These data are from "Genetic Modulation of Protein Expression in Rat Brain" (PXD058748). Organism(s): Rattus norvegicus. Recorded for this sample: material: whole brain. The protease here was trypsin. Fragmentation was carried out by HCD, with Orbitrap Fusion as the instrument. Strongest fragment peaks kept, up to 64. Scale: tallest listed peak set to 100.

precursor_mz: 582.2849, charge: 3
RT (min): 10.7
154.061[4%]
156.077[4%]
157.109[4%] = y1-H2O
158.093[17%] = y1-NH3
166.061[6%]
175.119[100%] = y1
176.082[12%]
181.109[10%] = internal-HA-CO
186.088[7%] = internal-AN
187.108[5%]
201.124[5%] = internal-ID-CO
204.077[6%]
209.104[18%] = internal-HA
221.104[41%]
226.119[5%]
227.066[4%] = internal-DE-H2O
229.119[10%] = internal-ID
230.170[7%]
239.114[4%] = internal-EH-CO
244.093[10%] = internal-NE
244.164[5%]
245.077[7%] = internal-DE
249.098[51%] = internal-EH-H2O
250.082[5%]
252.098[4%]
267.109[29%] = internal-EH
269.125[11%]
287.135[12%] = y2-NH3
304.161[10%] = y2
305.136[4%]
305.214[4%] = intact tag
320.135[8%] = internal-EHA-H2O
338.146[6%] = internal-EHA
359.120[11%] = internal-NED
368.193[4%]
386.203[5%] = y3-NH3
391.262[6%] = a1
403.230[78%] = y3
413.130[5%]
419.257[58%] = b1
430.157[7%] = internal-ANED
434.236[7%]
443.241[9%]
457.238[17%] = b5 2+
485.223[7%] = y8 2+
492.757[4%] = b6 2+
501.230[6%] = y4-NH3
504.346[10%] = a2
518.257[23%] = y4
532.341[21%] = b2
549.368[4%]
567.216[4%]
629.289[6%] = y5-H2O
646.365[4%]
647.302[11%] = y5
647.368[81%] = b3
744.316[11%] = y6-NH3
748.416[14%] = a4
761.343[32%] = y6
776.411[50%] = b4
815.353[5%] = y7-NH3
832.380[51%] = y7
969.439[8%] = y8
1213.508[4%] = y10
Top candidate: (tmtpro)-NIDEHANEDVER
Estimated confidence: firm, 99%
Mass error: -1.1 ppm
Explained intensity: 84%
Bond coverage: 11 of 11
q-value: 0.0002
Observed mass: 1743.833 Da